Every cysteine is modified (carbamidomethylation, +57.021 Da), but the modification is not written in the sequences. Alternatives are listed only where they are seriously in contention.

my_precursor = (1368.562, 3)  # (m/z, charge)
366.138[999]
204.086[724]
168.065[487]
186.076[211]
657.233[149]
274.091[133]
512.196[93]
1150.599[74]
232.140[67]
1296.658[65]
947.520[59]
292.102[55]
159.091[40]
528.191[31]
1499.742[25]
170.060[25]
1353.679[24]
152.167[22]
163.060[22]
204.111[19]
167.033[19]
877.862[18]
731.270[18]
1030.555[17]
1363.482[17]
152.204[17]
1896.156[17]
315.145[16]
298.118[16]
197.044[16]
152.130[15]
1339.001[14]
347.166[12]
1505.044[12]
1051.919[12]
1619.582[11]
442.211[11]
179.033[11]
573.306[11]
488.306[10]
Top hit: NMTLLVEK plus an N-glycan near 3156 Da; its composition is open
Certainty: 0.90
Ion assignments: y4 (488.306) | b5 (573.306) | b4-H2O (442.211) | HexNAc-2H2O (168.065) | HexNAc-H2O (186.076) | HexNAc (204.086) | HexHexNAc (366.138) | HexHexNAcFuc (512.196) | Hex2HexNAc (528.191) | Y0 (947.520) | Y1 (1150.599) | Y1+Fuc (1296.658) | Y2 (1353.679) | Y2+Fuc (1499.742)

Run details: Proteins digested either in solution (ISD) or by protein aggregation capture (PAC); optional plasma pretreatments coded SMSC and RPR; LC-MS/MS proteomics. Enzymatic digestion was performed using trypsin. Fragmentation mode: HCD.